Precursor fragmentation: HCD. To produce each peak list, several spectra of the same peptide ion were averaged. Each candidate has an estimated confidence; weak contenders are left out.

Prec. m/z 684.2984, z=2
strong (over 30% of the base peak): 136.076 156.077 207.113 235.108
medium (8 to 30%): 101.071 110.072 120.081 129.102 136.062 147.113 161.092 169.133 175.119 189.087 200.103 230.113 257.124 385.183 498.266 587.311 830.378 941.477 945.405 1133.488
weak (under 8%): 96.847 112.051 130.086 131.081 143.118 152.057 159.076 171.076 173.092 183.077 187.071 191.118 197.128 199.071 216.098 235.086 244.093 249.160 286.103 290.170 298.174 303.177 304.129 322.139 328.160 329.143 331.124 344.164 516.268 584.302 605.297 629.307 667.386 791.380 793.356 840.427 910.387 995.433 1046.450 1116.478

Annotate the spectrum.
156.077 (y1 +H), 257.124 (y2 +T), 328.160 (y3 +A), 385.183 (y4 +G), 498.266 (y5 +L), 629.307 (y6 +M), 830.378 (y8 +SN), 945.405 (y9 +D), 1046.450 (y10 +T), 1133.488 (y11 +S), 235.108 (b2 +AY), 322.139 (b3 +S), 304.129 (b3-H2O), 207.113 (a2), 161.092 (int(ST-CO)), 171.076 (int(ST-H2O)), 173.092 (int(AT)), 189.087 (int(ST)), 230.113 (int(GAT)), 110.072 (Imm-H), 136.076 (Imm-Y)

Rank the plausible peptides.
#1 AYSTDSNMLGATH	firm, 99%

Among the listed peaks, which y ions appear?
y1, y2, y3, y4, y5, y6, y8, y9, y10 and y11.

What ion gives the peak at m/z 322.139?
The peak at m/z 322.139 is the ion b3, which here means the first 3 residues (AYS), charge 1+.

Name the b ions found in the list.
b2 and b3.

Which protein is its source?
Argininosuccinate synthase (argG, P0A6E4), residues 190 to 202.